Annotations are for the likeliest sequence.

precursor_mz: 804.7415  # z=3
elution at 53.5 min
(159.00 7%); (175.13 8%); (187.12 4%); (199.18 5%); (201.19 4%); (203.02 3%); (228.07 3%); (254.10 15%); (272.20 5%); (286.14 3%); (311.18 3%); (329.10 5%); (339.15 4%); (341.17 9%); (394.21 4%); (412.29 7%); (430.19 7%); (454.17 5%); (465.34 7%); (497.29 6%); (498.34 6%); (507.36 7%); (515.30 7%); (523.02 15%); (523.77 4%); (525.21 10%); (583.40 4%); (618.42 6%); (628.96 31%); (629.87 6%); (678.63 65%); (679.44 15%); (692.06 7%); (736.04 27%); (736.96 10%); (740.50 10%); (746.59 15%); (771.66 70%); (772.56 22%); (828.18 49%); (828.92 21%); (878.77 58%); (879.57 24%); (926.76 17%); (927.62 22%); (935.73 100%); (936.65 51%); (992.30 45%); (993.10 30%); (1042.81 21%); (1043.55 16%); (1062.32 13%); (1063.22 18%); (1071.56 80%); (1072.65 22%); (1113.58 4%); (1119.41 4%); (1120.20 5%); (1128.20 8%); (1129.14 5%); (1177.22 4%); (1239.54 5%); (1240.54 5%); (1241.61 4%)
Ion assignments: 159.00 = b2; 175.13 = y1; 254.10 = b3-18; 272.20 = b3; 286.14 = y2-17; 311.18 = b4-18; 329.10 = b4; 412.29 = b5-18; 430.19 = b5; 465.34 = y8^2+; 498.34 = y4-18; 523.02 = y9^2+; 525.21 = b6-18; 628.96 = y11^2+; 678.63 = y12^2+; 736.04 = y13^2+; 740.50 = b8-18; 771.66 = y14^2+; 828.18 = y15^2+; 878.77 = y16^2+; 935.73 = y17^2+; 992.30 = y18^2+; 1042.81 = y19^2+; 1062.32 = y20-18^2+; 1239.54 = y11-17; 1240.54 = y11-17 M+1
Peptide call: ASLGTLNTLADVPDDEVQGRGQR
Estimated probability: 0.99
Modified residues: none | Chemical formula: C99H166N32O38 | Monoisotopic mass: 2411.2041 Da | Matched intensity: 55% | Bonds covered: 14 of 22 | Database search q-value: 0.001

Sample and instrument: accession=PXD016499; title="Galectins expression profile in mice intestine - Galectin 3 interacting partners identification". Sample source (organism): Mus musculus. Sample details: strain: C57BL/6; material: jejunum enterocytes. The proteins underwent trypsin digestion. Precursors were fragmented using HCD. Fragment tolerance: 0.5 m/z.